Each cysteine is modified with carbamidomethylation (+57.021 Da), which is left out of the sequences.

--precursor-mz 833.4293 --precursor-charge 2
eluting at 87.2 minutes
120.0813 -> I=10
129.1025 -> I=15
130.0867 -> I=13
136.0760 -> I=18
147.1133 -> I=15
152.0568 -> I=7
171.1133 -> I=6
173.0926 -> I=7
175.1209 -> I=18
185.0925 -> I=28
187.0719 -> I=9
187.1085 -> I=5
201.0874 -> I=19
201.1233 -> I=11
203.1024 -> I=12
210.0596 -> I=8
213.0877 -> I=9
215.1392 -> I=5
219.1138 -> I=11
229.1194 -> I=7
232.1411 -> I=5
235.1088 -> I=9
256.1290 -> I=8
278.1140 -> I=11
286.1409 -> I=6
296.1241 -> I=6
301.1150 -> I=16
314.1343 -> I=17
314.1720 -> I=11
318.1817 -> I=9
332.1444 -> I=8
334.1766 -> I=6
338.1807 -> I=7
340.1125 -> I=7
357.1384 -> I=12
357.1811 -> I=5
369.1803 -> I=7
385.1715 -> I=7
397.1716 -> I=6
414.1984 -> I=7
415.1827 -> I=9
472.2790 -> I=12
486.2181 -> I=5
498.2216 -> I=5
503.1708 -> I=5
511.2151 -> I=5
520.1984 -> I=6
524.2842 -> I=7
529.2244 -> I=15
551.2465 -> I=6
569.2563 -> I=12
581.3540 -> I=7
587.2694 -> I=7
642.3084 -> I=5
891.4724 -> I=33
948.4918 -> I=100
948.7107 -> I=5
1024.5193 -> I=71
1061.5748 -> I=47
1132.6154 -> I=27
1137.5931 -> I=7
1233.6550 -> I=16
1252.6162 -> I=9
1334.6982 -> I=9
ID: TTETTALGGPGGVSVYR 0.99
Chemical formula: C71H116N20O26
Calculated monoisotopic mass: 1664.8370 Da
Matched intensity: 46%
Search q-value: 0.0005
Measured neutral mass: 1664.844 Da
Order not fixed by the main ion series: G9-V13, S14-V15
Fragment ions: imm. Y (136.0760), internal LG (171.1133), internal TA (173.0926), y1+ (175.1209), b2-H2O+ (185.0925), internal VS (187.1085), b2+ (203.1024), b3-H2O+ (314.1343), b3+ (332.1444), y2+ (338.1807), b4-H2O+ (415.1827), y4+ (524.2842), b6-H2O+ (587.2694), y9+ (891.4724), y10+ (948.4918), y11+ (1061.5748), y12+ (1132.6154), y13+ (1233.6550), y14+ (1334.6982)

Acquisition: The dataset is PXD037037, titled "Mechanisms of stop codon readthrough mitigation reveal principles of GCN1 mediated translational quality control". Organisms in this study: Caenorhabditis elegans and Homo sapiens. The protein sample was treated with trypsin for digestion. MS instrument: Q Exactive HF | fragmentation: HCD.